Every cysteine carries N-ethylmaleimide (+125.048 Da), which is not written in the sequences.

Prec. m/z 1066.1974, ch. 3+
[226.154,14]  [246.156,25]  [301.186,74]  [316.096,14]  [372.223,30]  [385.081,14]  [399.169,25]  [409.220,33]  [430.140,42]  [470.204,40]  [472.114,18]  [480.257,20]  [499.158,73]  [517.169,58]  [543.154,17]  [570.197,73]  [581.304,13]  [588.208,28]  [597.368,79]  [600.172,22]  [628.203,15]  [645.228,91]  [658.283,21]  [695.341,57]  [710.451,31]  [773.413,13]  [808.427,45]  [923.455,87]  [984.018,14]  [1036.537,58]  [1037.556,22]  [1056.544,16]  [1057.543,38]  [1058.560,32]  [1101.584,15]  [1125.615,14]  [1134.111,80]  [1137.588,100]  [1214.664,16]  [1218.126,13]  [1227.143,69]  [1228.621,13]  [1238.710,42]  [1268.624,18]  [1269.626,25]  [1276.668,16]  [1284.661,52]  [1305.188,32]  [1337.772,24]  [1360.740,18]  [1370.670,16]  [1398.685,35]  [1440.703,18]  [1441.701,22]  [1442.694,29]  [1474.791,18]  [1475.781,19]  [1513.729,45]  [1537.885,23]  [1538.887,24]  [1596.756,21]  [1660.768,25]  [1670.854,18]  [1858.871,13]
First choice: CSNSAGVGEPSESTEVTVVGDKLDIPKAPGK [fairly confident, 90%]
PTMs: only the fixed ones
Calculated mass: 3195.5605 Da
Precursor mass error: +3.1 ppm
Matched intensity: 45%
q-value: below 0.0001
From protein: Myomesin-1 (Myom1, A0A8I6GBP8)
Position in protein: 717-747
Species: Rattus norvegicus
Precursor neutral mass: 3195.570 Da
Matched peaks: 226.154: int(PK) | 301.186: y3+ | 316.096: b2+ | 372.223: y4+ | 430.140: b3+ | 499.158: b4-H2O+ | 517.169: b4+ | 570.197: b5-H2O+ | 588.208: b5+ | 597.368: y6+ | 628.203: b6-NH3+ | 645.228: b6+ | 710.451: y7+ | 1125.615: y22-NH3++ | 1134.111: y22++ | 1218.126: y24-H2O++ | 1227.143: y24++ | 1238.710: y12+ | 1276.668: y25++ | 1305.188: y26++ | 1337.772: y13+ | 1537.885: y15+ | 1538.887: y15+ isotope
Another precursor seems to contribute: SQEQM[Oxidation]DNFTLDINTAYAR [z=2] - 246.156: y2+ | 409.220: y3+ | 480.257: y4+ | 581.304: y5+ | 695.341: y6+ | 808.427: y7+ | 923.455: y8+ | 1036.537: y9+ | 1137.588: y10+ | 1284.661: y11+ | 1513.729: y13+ | 1660.768: y14+

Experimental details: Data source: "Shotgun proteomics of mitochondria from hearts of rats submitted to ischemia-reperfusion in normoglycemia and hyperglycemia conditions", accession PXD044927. The sample was obtained from Rattus norvegicus. Recorded for this sample: material: cardiac mitochondria; treatment: ex vivo ischemia-reperfusion; medium: hyperglycemic Krebs-Henseleit buffer. The proteins had been digested by trypsin. Source instrument: Q Exactive HF.